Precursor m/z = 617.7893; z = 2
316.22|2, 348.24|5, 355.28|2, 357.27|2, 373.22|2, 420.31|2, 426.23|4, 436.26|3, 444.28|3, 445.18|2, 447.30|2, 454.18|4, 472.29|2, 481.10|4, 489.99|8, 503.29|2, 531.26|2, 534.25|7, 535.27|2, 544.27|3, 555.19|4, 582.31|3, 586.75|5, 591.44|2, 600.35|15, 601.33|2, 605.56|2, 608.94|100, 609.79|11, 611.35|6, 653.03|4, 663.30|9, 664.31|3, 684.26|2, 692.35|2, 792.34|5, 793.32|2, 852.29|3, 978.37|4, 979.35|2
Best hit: QQWEESVGGSK
ID confidence: 0.99
Mods: none
Calculated mass: 1233.5626 Da
Error: +1.2 ppm
Bond coverage: 5 of 10
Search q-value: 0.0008
Measured neutral mass: 1233.564 Da
Marked peaks:
m/z 348.24: y4
m/z 534.25: y6
m/z 663.30: y7
m/z 792.34: y8
m/z 978.37: y9
m/z 489.99: y9(2+)
m/z 426.23: b3-NH3
m/z 555.19: b4-NH3
m/z 684.26: b5-NH3
m/z 544.27: a4
m/z 608.94: prec-H2O(2+)
m/z 535.27: y6+i
m/z 664.31: y7+i
m/z 793.32: y8+i
m/z 979.35: y9+i

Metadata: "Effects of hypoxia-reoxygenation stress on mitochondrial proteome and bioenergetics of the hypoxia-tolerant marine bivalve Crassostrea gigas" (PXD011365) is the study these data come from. Material from Magallana gigas was analysed. Recorded for this sample: material: gill mitochondria; extract: phosphoprotein-enriched mitochondrial proteins. Enzyme used for proteolysis: trypsin. The fragment scans are low resolution (about ±0.5 m/z).